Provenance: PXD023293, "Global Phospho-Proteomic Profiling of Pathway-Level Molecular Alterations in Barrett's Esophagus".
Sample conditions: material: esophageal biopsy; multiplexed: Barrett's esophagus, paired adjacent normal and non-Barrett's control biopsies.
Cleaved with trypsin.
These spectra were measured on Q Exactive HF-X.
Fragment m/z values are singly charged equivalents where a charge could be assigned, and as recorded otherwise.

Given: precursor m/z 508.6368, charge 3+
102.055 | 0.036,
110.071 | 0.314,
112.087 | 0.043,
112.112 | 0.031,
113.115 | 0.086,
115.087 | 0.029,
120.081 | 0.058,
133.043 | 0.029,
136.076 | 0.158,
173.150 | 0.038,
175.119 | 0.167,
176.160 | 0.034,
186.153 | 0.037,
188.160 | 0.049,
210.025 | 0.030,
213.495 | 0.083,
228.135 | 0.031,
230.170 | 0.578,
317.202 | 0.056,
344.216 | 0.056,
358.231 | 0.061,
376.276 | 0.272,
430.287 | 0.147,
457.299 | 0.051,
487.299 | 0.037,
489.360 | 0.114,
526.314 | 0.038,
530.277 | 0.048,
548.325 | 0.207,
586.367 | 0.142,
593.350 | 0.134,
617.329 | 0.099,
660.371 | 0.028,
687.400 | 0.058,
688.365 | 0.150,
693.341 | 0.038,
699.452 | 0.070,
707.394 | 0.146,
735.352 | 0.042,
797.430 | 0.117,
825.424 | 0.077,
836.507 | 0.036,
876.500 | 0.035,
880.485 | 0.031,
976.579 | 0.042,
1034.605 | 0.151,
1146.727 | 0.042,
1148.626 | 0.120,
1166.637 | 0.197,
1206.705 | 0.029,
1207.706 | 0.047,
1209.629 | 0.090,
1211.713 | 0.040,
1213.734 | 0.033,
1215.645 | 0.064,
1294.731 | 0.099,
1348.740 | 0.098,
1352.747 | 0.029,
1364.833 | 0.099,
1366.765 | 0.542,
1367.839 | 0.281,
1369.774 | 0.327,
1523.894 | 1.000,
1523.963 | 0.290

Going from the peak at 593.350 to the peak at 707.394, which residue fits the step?
The separation is 114.044, consistent with asparagine (N) at residue mass 114.043.

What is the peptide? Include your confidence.
[TMT6plex]-SLYNLRGN[Deamidated]K[TMT6plex]
Reliability: high, 98%

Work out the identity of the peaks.
112.087,imm R-NH3
136.076,imm Y
230.170,intact tag
317.202,b1+
376.276,y1+
430.287,b2+
548.325,y3+
593.350,b3+
687.400,y4-NH3+
707.394,b4+
976.579,b6+
1148.626,b8+
1207.706,y8+
1523.894,precursor+

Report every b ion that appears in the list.
b1, b2, b3, b4, b6 and b8.

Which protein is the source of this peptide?
Keratin, type II cytoskeletal 4 (KRT4, P19013), residues 51 to 59.

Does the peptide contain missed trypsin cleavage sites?
The number of missed sites is 1: after R6.

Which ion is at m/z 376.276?
m/z: 376.276 | Ion: y1+ | Description: the last residue (K), charge 1+